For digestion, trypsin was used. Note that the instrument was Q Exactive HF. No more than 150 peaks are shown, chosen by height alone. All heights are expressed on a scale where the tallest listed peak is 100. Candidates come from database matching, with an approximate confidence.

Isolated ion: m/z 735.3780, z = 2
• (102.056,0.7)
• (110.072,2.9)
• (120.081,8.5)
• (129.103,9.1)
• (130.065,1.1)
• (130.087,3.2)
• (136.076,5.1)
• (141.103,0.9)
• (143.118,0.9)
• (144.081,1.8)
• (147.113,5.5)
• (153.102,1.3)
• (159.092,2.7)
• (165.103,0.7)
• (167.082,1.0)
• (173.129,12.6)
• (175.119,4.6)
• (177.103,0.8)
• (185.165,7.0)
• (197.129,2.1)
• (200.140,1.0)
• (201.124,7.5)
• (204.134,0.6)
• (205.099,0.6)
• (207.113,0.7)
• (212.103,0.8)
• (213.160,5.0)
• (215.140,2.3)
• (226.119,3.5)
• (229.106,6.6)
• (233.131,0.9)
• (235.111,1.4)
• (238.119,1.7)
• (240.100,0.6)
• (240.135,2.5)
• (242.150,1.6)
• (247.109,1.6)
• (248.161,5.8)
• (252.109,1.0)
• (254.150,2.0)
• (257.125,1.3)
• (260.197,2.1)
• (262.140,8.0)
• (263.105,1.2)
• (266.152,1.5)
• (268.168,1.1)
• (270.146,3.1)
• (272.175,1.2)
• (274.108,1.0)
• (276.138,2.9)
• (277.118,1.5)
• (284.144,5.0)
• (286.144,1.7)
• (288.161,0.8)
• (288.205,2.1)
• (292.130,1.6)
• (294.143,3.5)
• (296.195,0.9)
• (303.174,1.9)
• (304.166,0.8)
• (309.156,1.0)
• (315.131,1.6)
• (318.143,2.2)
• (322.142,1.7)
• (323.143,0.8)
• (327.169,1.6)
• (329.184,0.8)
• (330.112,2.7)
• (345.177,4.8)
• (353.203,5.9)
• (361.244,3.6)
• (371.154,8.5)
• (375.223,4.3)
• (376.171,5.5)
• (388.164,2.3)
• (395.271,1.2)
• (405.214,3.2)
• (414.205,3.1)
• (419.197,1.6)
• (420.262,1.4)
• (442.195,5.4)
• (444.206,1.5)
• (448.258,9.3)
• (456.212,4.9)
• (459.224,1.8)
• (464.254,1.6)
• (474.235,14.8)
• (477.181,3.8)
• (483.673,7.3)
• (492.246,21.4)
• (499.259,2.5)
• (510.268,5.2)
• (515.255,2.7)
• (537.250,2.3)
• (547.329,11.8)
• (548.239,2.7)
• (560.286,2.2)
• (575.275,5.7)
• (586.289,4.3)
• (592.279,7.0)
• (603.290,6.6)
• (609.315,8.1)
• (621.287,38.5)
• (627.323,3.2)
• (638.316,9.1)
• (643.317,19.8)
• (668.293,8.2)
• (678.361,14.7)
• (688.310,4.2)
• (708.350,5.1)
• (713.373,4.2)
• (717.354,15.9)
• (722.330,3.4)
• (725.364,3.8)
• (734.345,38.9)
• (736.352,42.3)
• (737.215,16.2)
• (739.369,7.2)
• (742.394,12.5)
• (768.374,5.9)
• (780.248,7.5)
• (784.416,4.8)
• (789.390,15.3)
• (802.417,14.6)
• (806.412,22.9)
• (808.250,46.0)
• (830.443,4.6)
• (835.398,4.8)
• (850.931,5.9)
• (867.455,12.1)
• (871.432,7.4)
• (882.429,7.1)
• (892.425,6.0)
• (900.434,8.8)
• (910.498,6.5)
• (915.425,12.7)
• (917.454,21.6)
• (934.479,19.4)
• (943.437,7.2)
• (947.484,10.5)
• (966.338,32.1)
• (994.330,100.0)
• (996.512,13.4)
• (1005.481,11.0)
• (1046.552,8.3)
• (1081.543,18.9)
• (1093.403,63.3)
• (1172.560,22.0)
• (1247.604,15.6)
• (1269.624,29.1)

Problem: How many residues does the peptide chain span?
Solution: Peptide length = 12 residues.

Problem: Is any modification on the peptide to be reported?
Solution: Modifications to report: none.

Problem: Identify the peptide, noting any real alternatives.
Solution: SLSTFQQMWITK
Conf.: near certain

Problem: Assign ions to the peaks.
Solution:
| m/z | ion |
|---|---|
| 120.081 | F immonium |
| 129.103 | y1-H2O+ |
| 130.087 | y1-NH3+ |
| 147.113 | y1+ |
| 159.092 | W immonium |
| 173.129 | a2+ |
| 201.124 | b2+ |
| 248.161 | y2+ |
| 270.146 | b3-H2O+ |
| 361.244 | y3+ |
| 388.164 | QQM internal |
| 459.224 | y7-NH3++ |
| 547.329 | y4+ |
| 678.361 | y5+ |
| 789.390 | y6-NH3+ |
| 806.412 | y6+ |
| 917.454 | y7-NH3+ |
| 934.479 | y7+ |
| 1081.543 | y8+ |
| 1269.624 | y10+ |

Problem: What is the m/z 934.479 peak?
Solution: m/z 934.479 represents y7+, namely the last 7 residues (QQMWITK), charge 1+.

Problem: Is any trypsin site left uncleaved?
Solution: Count: 0.